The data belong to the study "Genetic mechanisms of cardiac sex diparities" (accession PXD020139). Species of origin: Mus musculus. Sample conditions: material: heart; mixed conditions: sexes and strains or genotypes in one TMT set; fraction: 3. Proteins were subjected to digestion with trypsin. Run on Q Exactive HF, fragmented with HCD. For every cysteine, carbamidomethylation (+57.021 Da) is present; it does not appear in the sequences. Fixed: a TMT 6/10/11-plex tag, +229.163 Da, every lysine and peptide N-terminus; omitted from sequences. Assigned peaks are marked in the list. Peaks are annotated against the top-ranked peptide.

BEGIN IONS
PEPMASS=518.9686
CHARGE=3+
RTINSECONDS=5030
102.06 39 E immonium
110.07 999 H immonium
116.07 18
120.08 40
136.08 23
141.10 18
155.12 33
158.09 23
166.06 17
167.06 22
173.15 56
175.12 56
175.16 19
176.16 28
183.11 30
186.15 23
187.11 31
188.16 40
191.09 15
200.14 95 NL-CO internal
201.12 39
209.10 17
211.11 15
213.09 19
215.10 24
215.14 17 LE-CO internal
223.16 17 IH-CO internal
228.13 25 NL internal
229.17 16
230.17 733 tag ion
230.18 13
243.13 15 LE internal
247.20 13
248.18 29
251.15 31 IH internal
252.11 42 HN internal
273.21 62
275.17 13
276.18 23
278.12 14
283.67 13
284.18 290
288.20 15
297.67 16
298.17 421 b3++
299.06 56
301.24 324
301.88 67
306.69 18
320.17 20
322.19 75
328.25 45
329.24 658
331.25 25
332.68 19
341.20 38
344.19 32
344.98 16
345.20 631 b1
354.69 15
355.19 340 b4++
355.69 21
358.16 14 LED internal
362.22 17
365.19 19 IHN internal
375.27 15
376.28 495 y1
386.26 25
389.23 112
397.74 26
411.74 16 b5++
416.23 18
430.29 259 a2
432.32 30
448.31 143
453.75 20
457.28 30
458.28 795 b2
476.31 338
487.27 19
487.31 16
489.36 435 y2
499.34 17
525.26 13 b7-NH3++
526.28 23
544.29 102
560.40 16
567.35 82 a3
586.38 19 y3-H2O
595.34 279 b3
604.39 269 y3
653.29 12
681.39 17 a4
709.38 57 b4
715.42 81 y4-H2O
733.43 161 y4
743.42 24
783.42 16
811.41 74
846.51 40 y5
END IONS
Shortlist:
* DIHNLEDIK [0.99]
Modifications: only the fixed ones; Theoretical neutral mass: 1553.8819 Da; Share of listed intensity explained: 64%; Protein: Laminin subunit gamma-1 (Lamc1, P02468); Protein's organism: Mus musculus; Precursor neutral mass: 1553.884 Da; Residues the ladder does not order: none